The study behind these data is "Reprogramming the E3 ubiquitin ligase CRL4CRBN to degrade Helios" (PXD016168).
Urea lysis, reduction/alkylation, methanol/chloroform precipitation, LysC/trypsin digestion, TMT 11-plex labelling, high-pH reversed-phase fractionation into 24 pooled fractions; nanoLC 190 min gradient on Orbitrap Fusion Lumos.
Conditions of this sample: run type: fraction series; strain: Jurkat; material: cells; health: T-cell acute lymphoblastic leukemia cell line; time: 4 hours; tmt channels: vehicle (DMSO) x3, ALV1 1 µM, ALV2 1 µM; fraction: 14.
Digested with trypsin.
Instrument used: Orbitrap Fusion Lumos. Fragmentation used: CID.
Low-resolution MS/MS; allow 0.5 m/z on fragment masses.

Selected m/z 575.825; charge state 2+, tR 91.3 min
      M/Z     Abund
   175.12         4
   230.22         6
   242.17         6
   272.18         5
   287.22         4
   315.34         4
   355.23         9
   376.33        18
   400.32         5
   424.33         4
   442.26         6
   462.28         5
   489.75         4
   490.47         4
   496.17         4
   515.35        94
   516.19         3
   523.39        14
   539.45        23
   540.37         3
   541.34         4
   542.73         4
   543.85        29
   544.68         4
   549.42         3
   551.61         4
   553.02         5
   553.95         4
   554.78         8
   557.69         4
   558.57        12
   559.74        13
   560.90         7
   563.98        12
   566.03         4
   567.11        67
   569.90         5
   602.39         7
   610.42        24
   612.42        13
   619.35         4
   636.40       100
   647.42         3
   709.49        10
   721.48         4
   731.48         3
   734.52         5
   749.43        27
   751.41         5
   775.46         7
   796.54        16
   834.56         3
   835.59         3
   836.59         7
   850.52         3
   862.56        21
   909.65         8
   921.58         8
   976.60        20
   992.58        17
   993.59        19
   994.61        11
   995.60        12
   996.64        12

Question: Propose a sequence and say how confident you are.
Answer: (+229.16)-GLDSFLNR (99%)

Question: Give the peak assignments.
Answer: 636.40 (y5+), 515.35 (b3+), 567.11 (precursor-H2O++), 749.43 (b5+), 862.56 (b6+), 976.60 (b7+), 376.33 (y6++), 602.39 (b4+), 751.41 (y6+), 400.32 (b2+), 272.18 (y2-NH3+), 175.12 (y1+), 619.35 (y5-NH3+), 721.48 (a5+), 287.22 (b1+), 834.56 (a6+), 549.42 (y4+), 731.48 (b5-H2O+), 516.19 (b3+ 13C)

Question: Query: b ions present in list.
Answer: b1, b2, b3, b4, b5, b6 and b7.

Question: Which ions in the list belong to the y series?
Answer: y1, y4, y5 and y6.

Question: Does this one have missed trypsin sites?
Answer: None were missed.